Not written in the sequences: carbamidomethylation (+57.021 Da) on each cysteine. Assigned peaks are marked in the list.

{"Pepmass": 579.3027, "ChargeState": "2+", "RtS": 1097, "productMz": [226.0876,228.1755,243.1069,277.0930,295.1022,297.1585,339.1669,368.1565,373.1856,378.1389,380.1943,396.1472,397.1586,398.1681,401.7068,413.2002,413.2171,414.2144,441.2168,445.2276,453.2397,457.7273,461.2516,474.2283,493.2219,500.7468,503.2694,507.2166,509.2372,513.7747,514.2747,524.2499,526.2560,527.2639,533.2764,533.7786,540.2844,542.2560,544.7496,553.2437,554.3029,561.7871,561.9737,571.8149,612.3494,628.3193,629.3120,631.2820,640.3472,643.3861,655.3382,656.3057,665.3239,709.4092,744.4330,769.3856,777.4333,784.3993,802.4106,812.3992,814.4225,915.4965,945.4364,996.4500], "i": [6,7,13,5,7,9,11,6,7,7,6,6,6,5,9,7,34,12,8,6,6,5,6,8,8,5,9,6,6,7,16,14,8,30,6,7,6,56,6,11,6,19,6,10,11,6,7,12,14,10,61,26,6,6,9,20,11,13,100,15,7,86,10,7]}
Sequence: no reliable match
Precursor neutral mass: 1156.591 Da

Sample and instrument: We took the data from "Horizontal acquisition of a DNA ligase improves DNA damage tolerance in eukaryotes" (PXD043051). Source species: Adineta vaga. Proteins were cut into peptides with trypsin. Acquisition was done on timsTOF Pro.